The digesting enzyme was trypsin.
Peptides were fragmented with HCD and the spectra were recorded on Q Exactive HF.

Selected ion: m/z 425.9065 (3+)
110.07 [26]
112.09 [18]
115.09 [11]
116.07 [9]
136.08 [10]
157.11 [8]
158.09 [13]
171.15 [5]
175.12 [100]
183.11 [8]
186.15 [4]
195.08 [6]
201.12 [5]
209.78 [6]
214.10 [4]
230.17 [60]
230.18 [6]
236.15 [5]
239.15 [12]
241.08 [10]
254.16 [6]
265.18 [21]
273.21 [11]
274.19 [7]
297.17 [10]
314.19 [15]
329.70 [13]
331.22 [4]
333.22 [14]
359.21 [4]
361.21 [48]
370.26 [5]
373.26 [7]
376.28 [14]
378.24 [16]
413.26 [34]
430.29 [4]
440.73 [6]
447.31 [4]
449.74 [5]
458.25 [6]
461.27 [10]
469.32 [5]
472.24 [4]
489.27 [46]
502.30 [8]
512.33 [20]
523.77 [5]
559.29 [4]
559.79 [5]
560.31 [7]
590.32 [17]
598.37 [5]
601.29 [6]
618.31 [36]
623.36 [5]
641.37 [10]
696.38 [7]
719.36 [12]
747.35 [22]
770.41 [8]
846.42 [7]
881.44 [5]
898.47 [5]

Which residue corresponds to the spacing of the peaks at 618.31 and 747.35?
The separation is 129.04, consistent with glutamate (E) at residue mass 129.04.

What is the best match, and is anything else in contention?
[TMT6plex]-MQEEVVRR
Certainty: 0.99
Competing matches: n/a

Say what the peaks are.
112.09 [imm(R-NH3)]; 157.11 [y1-H2O]; 158.09 [y1-NH3]; 175.12 [y1]; 230.17 [whole tag]; 265.18 [y4²⁺]; 314.19 [y2-NH3]; 329.70 [y5²⁺]; 331.22 [y2]; 333.22 [a1]; 361.21 [b1]; 413.26 [y3-NH3]; 430.29 [y3]; 449.74 [y7-NH3²⁺]; 458.25 [y7²⁺]; 461.27 [a2]; 472.24 [b2-NH3]; 489.27 [b2]; 512.33 [y4-NH3]; 590.32 [a3]; 601.29 [b3-NH3]; 618.31 [b3]; 641.37 [y5-NH3]; 719.36 [a4]; 747.35 [b4]; 770.41 [y6-NH3]; 846.42 [b5]; 898.47 [y7-NH3]